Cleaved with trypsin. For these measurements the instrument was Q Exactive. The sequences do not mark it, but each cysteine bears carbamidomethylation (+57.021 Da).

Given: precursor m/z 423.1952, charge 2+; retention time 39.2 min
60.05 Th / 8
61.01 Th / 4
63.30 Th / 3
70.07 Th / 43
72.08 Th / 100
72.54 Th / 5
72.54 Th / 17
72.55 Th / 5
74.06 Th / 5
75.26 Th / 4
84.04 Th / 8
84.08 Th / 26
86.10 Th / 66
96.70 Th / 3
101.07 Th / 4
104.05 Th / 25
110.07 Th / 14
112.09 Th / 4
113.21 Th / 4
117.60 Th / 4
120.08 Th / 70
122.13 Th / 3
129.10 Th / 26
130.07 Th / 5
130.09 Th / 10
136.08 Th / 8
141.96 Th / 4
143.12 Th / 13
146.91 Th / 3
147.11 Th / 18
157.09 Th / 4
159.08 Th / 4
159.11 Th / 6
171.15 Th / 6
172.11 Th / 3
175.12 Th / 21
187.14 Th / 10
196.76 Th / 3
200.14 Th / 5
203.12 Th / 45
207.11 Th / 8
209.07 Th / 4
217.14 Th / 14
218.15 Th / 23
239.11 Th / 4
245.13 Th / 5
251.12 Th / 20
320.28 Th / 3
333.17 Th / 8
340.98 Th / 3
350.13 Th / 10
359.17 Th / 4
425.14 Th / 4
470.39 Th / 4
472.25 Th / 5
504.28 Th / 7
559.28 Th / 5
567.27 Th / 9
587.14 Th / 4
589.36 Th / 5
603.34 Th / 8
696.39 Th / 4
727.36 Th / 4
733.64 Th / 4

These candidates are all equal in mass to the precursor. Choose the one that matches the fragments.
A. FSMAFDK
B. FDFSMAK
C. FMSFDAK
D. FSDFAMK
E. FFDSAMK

Choose C, FMSFDAK.

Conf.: probable
Ions assigned: 147.11 y1; 218.15 y2; 333.17 y3; 567.27 y5; 129.10 y1-H2O; 130.09 y1-NH3; 200.14 y2-H2O; 251.12 a2; 350.13 int SFD; 60.05 imm(S); 84.08 imm(K-NH3); 104.05 imm(M); 120.08 imm(F)